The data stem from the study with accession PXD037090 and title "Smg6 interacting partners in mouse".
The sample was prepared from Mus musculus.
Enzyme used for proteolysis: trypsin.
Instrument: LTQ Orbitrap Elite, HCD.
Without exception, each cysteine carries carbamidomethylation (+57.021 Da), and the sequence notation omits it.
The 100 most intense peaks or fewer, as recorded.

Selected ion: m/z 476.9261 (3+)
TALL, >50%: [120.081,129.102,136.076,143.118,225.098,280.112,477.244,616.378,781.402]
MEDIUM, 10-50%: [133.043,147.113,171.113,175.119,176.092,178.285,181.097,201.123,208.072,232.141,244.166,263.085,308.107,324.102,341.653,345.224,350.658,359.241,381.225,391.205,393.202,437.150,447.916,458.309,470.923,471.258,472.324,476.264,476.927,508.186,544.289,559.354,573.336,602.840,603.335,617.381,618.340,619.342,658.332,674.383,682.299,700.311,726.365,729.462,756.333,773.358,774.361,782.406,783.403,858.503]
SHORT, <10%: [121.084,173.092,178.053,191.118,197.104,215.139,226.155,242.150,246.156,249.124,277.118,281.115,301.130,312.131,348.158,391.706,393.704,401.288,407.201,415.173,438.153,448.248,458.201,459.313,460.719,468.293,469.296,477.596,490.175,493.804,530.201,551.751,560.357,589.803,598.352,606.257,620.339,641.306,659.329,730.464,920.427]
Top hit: SHSMKEIGSLLAR
Estimated confidence: 99%
Modified residues: none | Molecular formula: C60H105N19O19S | Calculated monoisotopic mass: 1427.7555 Da | Bond coverage: 12 of 12 | Protein: WD repeat-containing protein 35 (Wdr35, Q8BND3) | Position in protein: 907-919 | Order taken from the database: none
Fragment assignments:
mz,ion
175.12,y_1
197.10,a_2
225.10,b_2
246.16,y_2
312.13,b_3
341.65,b_6-18^2
350.66,b_6^2
359.24,y_3
407.20,b_7^2
447.92,y_12^3
448.25,y_12^3 M+1
470.92,p-18^3
471.26,p-18^3 M+1
472.32,y_4
476.93,p^3
493.80,y_9^2
559.35,y_5
560.36,y_5 M+1
602.84,y_11^2
616.38,y_6
617.38,y_6 M+1
682.30,b_6-18
700.31,b_6
729.46,y_7
730.46,y_7 M+1
858.50,y_8
Looks chimeric with: CFEAFDNYHPK (3+, m/z 476.54): y_1 147.11, y_2 244.17, b_2 308.11, y_3 381.23, b_3 437.15, b_4 508.19, y_4 544.29, y_5 658.33, y_6 773.36, y_7 920.43